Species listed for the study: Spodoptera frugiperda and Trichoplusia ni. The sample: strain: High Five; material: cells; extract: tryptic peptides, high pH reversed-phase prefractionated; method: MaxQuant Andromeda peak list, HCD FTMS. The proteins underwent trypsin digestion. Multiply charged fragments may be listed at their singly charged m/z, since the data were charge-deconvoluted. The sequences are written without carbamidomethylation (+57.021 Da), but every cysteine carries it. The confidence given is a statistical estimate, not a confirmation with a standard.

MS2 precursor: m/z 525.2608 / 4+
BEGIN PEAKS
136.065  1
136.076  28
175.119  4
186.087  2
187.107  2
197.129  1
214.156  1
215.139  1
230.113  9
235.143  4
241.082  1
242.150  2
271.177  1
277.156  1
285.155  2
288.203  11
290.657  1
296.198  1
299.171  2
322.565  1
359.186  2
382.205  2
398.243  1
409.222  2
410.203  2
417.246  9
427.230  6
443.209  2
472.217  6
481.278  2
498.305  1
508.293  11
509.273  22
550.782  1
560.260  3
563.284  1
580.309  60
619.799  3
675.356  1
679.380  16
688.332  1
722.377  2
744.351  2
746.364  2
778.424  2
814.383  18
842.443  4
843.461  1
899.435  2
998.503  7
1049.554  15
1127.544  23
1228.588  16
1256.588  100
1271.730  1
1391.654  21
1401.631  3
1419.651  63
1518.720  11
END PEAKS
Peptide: ERADARN(deam)ALEEYVYELR
Probability: 0.70
Lower-ranked matches: ERADAR(cit)NALEEYVYELR (0.25)
Too few site-determining ions to place the modification firmly.
Ions assigned (top candidate): 1256.588 is b11, 1419.651 is b12, 580.309 is y4, 136.076 is Imm-Y, 1127.544 is b10, 1391.654 is a12, 814.383 is b7, 679.380 is y5, 1228.588 is a11, 1518.720 is b13, 288.203 is y2, 417.246 is y3, 998.503 is b9, 472.217 is b4, 175.119 is y1, 842.443 is y6, 1401.631 is b12-H2O, 619.799 is b11-H2O 2+, 443.209 is b8 2+, 290.657 is y4 2+, 271.177 is y2-NH3, 563.284 is y4-NH3